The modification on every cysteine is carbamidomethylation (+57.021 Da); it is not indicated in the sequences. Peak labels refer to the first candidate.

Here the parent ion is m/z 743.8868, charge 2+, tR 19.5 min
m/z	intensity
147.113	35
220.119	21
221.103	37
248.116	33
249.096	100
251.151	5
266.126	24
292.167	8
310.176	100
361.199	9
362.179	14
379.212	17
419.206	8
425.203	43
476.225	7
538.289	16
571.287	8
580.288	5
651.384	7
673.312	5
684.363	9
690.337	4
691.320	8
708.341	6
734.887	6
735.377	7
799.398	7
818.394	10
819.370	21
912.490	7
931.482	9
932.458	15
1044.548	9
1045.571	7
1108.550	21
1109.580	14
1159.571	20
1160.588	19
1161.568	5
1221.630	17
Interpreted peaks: 147.11 y1, 310.18 y2, 425.20 y3, 538.29 y4, 1108.55 y10, 1221.63 y11, 266.13 b2, 379.21 b3, 580.29 b6, 708.34 b7, 292.17 y2-H2O, 248.12 b2-H2O, 249.10 b2-NH3, 361.20 b3-H2O, 362.18 b3-NH3, 419.21 b4-NH3, 476.23 b5-NH3, 690.34 b7-H2O, 691.32 b7-NH3, 818.39 b8-H2O, 819.37 b8-NH3, 931.48 b9-H2O, 932.46 b9-NH3, 1044.55 b10-H2O, 1159.57 b11-H2O, 1160.59 b11-NH3, 734.89 precursor-H2O 2+, 735.38 precursor-NH3 2+, 251.15 internal HL
Candidates:
- QHLGGSQQLLN(+0.98)YK: 99%
Elemental formula: C65H103N19O21; Precursor mass error: +1.0 ppm; Share of listed intensity explained: 83%; Cleavages seen: 8 of 12; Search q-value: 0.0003; Taxon: Homo sapiens; Order not shown by the fragments: Q1-H2, G4-S6, Q8-L9

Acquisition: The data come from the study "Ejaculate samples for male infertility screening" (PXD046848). The sample comes from Homo sapiens. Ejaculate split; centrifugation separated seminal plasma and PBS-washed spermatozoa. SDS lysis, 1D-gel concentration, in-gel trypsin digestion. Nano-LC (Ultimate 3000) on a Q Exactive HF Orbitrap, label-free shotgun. Sample conditions: material: whole ejaculate; clinical group: healthy normozoospermic fertile. The proteins were cleaved with trypsin. Recorded on Q Exactive HF.